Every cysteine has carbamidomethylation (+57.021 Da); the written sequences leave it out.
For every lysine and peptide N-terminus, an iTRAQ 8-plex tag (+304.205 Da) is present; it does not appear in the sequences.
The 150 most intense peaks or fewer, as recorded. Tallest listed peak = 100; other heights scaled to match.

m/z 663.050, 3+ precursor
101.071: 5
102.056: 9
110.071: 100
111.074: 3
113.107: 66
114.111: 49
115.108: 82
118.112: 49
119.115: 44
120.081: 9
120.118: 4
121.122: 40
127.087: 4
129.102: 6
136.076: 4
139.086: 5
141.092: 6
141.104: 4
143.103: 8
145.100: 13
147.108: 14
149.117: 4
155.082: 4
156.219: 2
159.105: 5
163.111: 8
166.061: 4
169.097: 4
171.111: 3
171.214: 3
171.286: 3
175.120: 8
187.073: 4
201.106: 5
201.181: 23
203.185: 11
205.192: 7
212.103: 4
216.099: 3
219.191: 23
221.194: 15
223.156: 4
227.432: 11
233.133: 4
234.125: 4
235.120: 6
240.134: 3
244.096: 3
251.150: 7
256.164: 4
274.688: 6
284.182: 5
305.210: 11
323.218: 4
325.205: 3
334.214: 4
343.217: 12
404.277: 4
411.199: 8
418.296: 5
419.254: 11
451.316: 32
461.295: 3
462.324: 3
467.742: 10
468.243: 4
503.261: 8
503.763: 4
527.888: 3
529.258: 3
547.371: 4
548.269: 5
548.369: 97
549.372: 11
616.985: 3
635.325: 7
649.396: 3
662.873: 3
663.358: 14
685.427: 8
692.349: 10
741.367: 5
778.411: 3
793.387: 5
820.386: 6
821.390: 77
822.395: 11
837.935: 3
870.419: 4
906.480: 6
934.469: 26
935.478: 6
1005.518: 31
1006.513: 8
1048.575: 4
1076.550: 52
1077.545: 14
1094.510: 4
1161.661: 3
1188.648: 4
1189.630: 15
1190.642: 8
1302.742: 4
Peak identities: 451.32 y1 | 548.37 y2 | 274.69 y2^2+ | 685.43 y3 | 343.22 y3^2+ | 419.25 b1 | 635.33 b3 | 692.35 b4 | 821.39 b5 | 934.47 b6 | 1005.52 b7 | 1076.55 b8 | 1189.63 b9 | 906.48 a6 | 223.16 internal IH-28 | 235.12 internal HP | 251.15 internal IH | 256.16 internal IAA | 102.06 Imm-E | 110.07 Imm-H | 305.21 whole tag | 113.11 tag reporter | 114.11 tag reporter | 115.11 tag reporter | 118.11 tag reporter | 119.12 tag reporter | 120.12 tag reporter | 121.12 tag reporter | 111.07 Imm-H isotope | 549.37 y2 isotope | 822.40 b5 isotope | 935.48 b6 isotope | 1006.51 b7 isotope | 1077.55 b8 isotope | 1190.64 b9 isotope
First choice: NESGEIAAIIHPK (near certain)
PTMs: only the fixed ones | Molecular formula: C74[13C]14H147N23[15N]2O26 | Monoisotopic mass: 1986.1359 Da | Intensity explained: 70% | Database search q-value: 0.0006 | Source protein: Aspartoacylase (ASPA, A0A452G2W5) | Position in protein: 234-246 | Organism: Capra hircus

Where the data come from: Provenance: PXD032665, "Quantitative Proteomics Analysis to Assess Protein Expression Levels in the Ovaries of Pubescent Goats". The sample was taken from Capra hircus. Conditions of this sample: strain: Anhui white goat; material: ovary; itraq mix: prepubertal and pubertal ovaries. Digestion protease: trypsin. Spectra were acquired on Q Exactive HF.